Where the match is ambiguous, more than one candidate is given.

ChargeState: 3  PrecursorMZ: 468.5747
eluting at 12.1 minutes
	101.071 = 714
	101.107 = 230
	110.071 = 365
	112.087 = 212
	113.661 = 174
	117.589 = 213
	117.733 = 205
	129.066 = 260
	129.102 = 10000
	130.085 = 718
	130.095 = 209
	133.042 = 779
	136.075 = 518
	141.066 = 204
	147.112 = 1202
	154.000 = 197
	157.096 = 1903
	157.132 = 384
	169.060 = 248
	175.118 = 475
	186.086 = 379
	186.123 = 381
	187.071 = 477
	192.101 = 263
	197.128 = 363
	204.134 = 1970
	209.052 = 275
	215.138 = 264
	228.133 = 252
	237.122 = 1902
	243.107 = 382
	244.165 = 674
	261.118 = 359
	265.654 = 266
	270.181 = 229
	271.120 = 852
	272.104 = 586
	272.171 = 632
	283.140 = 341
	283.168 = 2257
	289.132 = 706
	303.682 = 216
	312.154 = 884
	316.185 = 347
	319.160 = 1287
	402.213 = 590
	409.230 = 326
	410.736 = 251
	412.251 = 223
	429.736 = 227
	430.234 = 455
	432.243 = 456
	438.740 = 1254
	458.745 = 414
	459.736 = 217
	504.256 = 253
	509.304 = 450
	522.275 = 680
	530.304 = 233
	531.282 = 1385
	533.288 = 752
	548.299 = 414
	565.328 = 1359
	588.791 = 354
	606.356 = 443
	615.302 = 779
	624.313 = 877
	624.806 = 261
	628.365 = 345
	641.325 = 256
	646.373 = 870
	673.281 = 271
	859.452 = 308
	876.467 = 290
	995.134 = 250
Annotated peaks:
immonium Q 101.07
immonium H 110.07
immonium R-NH3 112.09
a2 129.10
b2 157.10
y1 175.12
int. GQ 186.09
int. AD 187.07
int. PV 197.13
b3 228.13
y2 272.17
int. GQP 283.14
y4++ 283.17
int. PVD 312.15
y7-H2O++ 429.74
y7-NH3++ 430.23
y7++ 438.74
y9-H2O++ 522.28
y9++ 531.28
y4-NH3 548.30
y4 565.33
y10++ 588.79
b12++ 615.30
y11++ 624.31
y7-NH3 859.45
y7 876.47
Suggested sequence: GVADGQPVDHRPR
ID confidence: secure
Modified residues: none
Cleavages seen: 7 of 12
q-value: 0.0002
Protein match: Putative RNA polymerase sigma-E factor (Sigma-24) (NITMOv2_4588, A0A0K2GJ48)
Residues: 194-206

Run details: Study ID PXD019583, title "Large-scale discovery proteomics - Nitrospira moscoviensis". Material from Nitrospira moscoviensis was analysed. Peptides were produced with trypsin as the protease. Instrument = Q Exactive.